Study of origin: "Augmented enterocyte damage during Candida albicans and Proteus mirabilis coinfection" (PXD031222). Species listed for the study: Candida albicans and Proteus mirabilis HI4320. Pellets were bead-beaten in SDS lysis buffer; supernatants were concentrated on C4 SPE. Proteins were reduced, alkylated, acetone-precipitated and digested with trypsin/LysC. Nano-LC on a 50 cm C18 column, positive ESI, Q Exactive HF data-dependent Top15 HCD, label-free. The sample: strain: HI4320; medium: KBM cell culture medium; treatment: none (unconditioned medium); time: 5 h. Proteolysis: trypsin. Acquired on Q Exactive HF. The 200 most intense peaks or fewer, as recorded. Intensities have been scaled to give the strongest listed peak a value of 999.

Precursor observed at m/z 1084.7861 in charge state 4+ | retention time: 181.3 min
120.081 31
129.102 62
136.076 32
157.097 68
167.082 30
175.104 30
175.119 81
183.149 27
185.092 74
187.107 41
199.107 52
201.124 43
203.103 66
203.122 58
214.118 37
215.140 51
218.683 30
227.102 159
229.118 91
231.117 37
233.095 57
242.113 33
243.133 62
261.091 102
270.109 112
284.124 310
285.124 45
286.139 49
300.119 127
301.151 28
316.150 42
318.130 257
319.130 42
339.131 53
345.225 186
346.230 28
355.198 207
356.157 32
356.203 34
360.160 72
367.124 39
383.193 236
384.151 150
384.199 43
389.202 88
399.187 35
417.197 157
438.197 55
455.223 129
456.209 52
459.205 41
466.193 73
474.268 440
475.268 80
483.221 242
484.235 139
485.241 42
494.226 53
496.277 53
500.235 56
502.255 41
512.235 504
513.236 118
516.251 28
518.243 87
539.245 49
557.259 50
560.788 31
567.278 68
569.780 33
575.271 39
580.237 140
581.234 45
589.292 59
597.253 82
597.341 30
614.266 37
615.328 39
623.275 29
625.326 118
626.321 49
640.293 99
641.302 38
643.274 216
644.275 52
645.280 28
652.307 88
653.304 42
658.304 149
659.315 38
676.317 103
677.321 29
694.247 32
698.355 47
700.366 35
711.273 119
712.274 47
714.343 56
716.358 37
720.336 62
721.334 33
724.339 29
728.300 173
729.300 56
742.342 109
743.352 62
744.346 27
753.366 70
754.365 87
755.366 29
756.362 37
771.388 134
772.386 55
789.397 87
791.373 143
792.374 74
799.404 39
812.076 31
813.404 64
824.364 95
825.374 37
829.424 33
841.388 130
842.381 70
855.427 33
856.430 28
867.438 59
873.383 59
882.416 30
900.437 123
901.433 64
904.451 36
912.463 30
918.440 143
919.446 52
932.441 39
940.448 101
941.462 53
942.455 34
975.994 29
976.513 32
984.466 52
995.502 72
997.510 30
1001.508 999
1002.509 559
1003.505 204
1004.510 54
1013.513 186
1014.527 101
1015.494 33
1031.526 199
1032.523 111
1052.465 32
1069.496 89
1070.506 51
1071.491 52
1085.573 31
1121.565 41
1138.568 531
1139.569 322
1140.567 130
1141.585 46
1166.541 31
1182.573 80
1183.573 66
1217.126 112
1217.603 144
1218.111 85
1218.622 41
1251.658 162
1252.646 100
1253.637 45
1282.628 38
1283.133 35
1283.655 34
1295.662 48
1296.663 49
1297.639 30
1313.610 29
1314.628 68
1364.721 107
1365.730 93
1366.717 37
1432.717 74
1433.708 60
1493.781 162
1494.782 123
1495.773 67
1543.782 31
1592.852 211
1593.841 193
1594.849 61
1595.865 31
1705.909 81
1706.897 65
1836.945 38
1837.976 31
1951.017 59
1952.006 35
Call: TTDVTGTIELPEGVEMVMPGDNVNMIVELIHPIAMDEGLR - 0.99
Formula: C186H307N47O63S4
Theoretical neutral mass: 4335.1147 Da
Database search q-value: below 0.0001
Protein match: Elongation factor Tu (tufB, B4F1I0)
Residues: 335-374
Measured neutral mass: 4335.115 Da
Order not fixed by the main ion series: P11-G13, V14-V17, P19-V23, N24-M25, G38-L39
Ion assignments:
mz,ion
1001.508,y9
1002.509,y9 M+1
1138.568,y10
512.235,internal PEGVE
474.268,y4
1139.569,y10 M+1
284.124,internal PEG
318.130,b3
483.221,internal PGDNV
383.193,internal PEGV
643.274,internal PEGVEM
1592.852,y14
1003.505,y9 M+2
1031.526,b10
1013.513,b10-H2O
345.225,y3
1251.658,y11
1493.781,y13
227.102,internal PE
417.197,b4
384.151,internal PGDN
658.304,b7-H2O
918.440,b9
791.373,y7
771.388,b8-H2O
1140.567,y10 M+2
300.119,b3-H2O
1494.782,y13 M+1
900.437,b9-H2O
513.236,internal PEGVE M+1
1217.126,y22++
270.109,internal PGD
1032.523,b10 M+1
1364.721,y12
676.317,b7
261.091,internal EM
1365.730,y12 M+1
229.118,internal VE
389.202,a4
518.243,b5
789.397,b8
175.119,y1
1705.909,y15
475.268,y4 M+1
185.092,b2-H2O
792.374,y7 M+1
360.160,internal VEM
1314.628,b13
157.097,internal GV
1495.773,y13 M+2
203.103,b2
901.433,b9-H2O M+1
243.133,internal IE
720.336,y6
129.102,internal GV-CO
1951.017,y17
589.292,y5
203.122,internal MV-CO
233.095,internal EM-CO
500.235,b5-H2O
772.386,b8-H2O M+1
1004.510,y9 M+3
199.107,internal PE-CO
919.446,b9 M+1
644.275,internal PEGVEM M+1
215.140,internal TI
557.259,b6-H2O
626.321,y11++
286.139,internal EGV
285.124,internal PEG M+1
201.124,internal VT
384.199,internal PEGV M+1
316.150,internal TDV
319.130,b3 M+1
459.205,internal NVNM
575.271,b6
1282.628,y23++
231.117,internal MV
214.118,internal NV
904.451,y8
1952.006,y17 M+1
1283.133,y23++ M+1
399.187,b4-H2O
569.780,y10++
855.427,y23+++
721.334,y6 M+1
560.788,y10-H2O++
175.104,a2
677.321,b7 M+1
645.280,internal PEGVEM M+2
346.230,y3 M+1